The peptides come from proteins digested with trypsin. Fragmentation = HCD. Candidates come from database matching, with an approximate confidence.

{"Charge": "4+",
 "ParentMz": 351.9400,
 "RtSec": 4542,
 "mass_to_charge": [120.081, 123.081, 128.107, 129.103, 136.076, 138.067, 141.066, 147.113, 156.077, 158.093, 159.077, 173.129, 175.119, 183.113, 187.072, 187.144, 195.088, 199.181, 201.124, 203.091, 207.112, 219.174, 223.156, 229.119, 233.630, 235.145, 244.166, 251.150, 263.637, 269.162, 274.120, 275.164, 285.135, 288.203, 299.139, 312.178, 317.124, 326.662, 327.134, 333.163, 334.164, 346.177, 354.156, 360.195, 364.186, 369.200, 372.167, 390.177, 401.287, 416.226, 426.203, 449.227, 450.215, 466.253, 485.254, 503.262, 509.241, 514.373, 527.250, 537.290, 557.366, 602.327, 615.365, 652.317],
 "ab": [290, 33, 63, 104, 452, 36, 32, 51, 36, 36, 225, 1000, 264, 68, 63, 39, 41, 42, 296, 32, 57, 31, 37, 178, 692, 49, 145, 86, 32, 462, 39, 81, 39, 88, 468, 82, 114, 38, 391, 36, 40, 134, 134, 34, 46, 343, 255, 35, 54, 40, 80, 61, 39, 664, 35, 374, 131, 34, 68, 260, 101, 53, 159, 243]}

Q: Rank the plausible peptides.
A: YYVTIIDAPGHR
ID confidence: 0.90
Also possible: none

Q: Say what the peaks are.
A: y1 (175.119), y2 (312.178), y3 (369.200), y4 (466.253), y4++ (233.630), y5 (537.290), y6 (652.317), y6++ (326.662), b2 (327.134), b3 (426.203), b4 (527.250), y1-NH3 (158.093), y4-NH3 (449.227), b4-H2O (509.241), a2 (299.139), int DA-CO (159.077), int VT-CO (173.129), int VT-H2O (183.113), int DA (187.072), int GH (195.088), int VT (201.124), int ID (229.119), int YVT-H2O (346.177), int YVT (364.186), immonium Y (136.076)

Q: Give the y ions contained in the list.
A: y1, y2, y3, y4, y5 and y6.